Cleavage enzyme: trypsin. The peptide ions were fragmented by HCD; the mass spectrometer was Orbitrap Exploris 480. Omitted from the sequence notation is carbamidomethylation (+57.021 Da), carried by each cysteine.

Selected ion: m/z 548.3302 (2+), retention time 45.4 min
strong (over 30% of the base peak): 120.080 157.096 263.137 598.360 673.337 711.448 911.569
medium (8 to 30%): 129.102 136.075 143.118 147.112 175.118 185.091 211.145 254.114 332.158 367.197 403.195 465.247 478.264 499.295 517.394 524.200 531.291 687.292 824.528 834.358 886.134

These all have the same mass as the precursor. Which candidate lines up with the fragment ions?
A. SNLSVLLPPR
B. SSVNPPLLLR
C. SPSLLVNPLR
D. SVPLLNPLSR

Pick C, SPSLLVNPLR. Matched b and y ions: 1 for A, 1 for B, 7 for C and 1 for D.

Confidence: high
Fragment annotation: [(175.118, "y_1"), (499.295, "y_4"), (598.360, "y_5"), (711.448, "y_6"), (824.528, "y_7"), (911.569, "y_8"), (185.091, "b_2"), (254.114, "b_3-H2O"), (367.197, "b_4-H2O"), (157.096, "a_2"), (211.145, "internal PL")]